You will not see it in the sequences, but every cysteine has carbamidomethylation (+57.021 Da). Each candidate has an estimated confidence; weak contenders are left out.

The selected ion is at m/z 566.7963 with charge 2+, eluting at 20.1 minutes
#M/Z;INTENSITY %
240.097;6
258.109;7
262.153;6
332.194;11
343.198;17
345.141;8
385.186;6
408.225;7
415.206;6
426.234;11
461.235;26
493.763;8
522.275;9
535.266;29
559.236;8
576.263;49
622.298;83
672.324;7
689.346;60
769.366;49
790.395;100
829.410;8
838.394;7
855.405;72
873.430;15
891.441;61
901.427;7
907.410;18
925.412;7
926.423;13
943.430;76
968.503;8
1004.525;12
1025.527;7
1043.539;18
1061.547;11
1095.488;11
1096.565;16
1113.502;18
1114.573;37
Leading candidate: AGLTTLDEGQK
Estimated confidence: 99%
Modifications: none | Elemental formula: C47H81N13O19 | Theoretical neutral mass: 1131.5772 Da | Mass error: +0.8 ppm | Cleavages seen: 8 of 10 | Protein match: Cold-shock family protein (BruAb1_1486, Q57C20) | Residues: 37-47 | Protein's organism: Brucella abortus | Observed mass: 1131.578 Da
Interpreted peaks: y3 at 332.194 | b4 at 343.198 | b5-H2O at 426.234 | y4 at 461.235 | y9-H2O^2 at 493.763 | y10-H2O^2 at 522.275 | y5-NH3 at 559.236 | y5 at 576.263 | y6-NH3 at 672.324 | y6 at 689.346 | y7 at 790.395 | y8-H2O at 873.430 | y8 at 891.441 | y9 at 1004.525 | y10-H2O at 1043.539 | y10 at 1061.547
Probable co-eluting peptide: STSSFSCLSR/2 at m/z 566.26, with y2 at 262.153 | y4 at 535.266 | y5 at 622.298 | y6 at 769.366 | y8 at 943.430

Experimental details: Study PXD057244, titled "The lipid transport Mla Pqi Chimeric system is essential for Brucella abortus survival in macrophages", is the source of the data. The sample was sourced from Brucella abortus. Experimental condition: material: cell lysate; extract: Strep-tag affinity pull-down of MpcA (MagStrep XT beads). The digestion used trypsin. Measured on timsTOF Pro.